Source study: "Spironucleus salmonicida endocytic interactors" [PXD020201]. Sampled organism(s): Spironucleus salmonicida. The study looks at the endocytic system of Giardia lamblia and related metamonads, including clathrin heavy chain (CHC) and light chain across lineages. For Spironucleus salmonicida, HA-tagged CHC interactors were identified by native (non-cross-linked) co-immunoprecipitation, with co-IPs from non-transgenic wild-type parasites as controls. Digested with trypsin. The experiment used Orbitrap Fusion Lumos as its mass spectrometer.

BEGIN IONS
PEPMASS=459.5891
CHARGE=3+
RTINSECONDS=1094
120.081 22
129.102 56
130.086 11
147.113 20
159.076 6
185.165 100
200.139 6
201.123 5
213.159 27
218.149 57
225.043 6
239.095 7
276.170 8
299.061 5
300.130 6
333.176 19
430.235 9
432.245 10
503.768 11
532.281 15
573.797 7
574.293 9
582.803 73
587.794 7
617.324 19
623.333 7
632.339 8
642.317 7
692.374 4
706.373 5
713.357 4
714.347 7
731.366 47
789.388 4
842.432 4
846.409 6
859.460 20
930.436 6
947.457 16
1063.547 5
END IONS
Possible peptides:
1) LVTGFKNGQVDAK (confident)
PTMs: none; Precursor error: -0.4 ppm; Bonds covered: 11 of 12; Source protein: Ribosomal protein L5 (SS50377_19211, V6LLC9); Neutral mass: 1375.745 Da
Fragment ions: {"a2": 185.165, "y11²⁺": 582.803, "y2": 218.149, "y1-H2O": 129.102, "y7": 731.366, "b2": 213.159, "imm(F)": 120.081, "y8": 859.460, "y1": 147.113, "y6": 617.324, "y3": 333.176, "y10²⁺": 532.281, "y9²⁺": 503.768, "y1-NH3": 130.086, "y4": 432.245, "y8²⁺": 430.235, "y11-NH3²⁺": 574.293, "int FK": 276.170, "y12²⁺": 632.339, "y11-H2O²⁺": 573.797, "y12-H2O²⁺": 623.333, "y7-NH3": 714.347, "y2-H2O": 200.139, "int NGQ": 300.130, "int TG": 159.076, "y2-NH3": 201.123, "y10": 1063.547, "y7-H2O": 713.357, "y8-NH3": 842.432}